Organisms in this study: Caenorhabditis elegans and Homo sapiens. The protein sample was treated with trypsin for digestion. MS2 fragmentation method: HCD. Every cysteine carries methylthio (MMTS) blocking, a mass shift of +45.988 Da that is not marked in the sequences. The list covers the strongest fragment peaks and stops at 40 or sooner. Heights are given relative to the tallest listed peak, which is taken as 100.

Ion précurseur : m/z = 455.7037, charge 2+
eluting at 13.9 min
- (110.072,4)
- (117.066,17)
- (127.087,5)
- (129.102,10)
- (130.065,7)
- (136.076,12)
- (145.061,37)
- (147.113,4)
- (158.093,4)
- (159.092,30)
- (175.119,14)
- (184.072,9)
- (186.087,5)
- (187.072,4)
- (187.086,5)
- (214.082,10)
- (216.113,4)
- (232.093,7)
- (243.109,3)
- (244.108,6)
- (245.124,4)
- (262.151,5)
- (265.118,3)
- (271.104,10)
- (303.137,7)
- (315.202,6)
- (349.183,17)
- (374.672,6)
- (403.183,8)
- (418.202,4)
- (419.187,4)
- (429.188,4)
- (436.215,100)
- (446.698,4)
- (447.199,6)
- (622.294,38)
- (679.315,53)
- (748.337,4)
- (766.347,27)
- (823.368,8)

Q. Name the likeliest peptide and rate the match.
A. SGSGWSSSR
Reliability: high, 99%
Not ruled out: none found

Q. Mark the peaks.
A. 117.07 a2, 145.06 b2, 158.09 y1-NH3, 159.09 W immonium, 175.12 y1, 214.08 b3-H2O, 216.11 int GW-CO, 232.09 b3, 244.11 int GW, 245.12 y2-NH3, 262.15 y2, 271.10 b4-H2O, 303.14 y5-NH3++, 349.18 y3, 374.67 y7-H2O++, 403.18 y8-H2O++, 418.20 y4-H2O, 419.19 y4-NH3, 436.22 y4, 446.70 precursor-H2O++, 622.29 y5, 679.32 y6, 748.34 y7-H2O, 766.35 y7, 823.37 y8

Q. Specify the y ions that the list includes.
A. y1, y2, y3, y4, y5, y6, y7 and y8.

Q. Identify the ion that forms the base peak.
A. Identity of m/z 436.215: y4 - the last 4 residues (SSSR), charge 1+.

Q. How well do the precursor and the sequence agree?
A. The m/z calculates to 455.7043, so the error is -1.3 ppm.

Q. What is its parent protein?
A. Hornerin (HRNR, Q86YZ3, Homo sapiens), residues 1029 to 1037.